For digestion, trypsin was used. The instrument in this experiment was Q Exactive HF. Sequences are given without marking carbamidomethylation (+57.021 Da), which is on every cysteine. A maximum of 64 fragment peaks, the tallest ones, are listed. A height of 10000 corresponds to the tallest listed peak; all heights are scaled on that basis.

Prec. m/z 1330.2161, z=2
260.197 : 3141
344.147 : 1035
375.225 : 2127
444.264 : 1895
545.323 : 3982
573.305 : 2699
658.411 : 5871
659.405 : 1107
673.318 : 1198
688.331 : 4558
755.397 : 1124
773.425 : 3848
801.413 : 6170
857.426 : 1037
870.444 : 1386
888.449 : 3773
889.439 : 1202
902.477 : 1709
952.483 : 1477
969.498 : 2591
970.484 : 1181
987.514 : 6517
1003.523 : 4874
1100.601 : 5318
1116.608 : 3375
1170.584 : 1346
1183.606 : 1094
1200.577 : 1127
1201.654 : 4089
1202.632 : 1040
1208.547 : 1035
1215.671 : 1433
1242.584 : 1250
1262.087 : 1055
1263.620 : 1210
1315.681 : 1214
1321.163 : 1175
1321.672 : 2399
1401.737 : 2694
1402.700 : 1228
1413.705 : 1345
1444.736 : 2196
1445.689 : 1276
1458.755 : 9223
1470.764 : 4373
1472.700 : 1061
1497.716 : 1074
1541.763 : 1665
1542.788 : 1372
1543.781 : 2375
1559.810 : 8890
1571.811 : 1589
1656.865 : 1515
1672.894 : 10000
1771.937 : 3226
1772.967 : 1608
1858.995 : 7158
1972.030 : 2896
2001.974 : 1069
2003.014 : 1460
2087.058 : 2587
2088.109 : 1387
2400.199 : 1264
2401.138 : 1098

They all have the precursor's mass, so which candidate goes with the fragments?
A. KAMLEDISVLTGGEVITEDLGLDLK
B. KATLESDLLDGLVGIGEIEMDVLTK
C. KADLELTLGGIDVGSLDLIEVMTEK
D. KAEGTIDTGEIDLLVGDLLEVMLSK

A, sequence KAMLEDISVLTGGEVITEDLGLDLK. b and y ions matched: 29 for A, 0 for B, 2 for C and 0 for D.

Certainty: almost certain
Peak labels: [(260.197, "y2"), (375.225, "y3"), (545.323, "y5"), (658.411, "y6"), (773.425, "y7"), (902.477, "y8"), (1003.523, "y9"), (1116.608, "y10"), (1215.671, "y11"), (1401.737, "y13"), (1458.755, "y14"), (1559.810, "y15"), (1672.894, "y16"), (1771.937, "y17"), (1858.995, "y18"), (444.264, "b4"), (573.305, "b5"), (688.331, "b6"), (801.413, "b7"), (888.449, "b8"), (987.514, "b9"), (1100.601, "b10"), (1201.654, "b11"), (1315.681, "b13"), (1444.736, "b14"), (1543.781, "b15"), (1656.865, "b16"), (2001.974, "b19"), (2400.199, "b23"), (1542.788, "y15-17"), (870.444, "b8-18"), (969.498, "b9-18"), (970.484, "b9-17"), (1321.672, "precursor-17^2+")]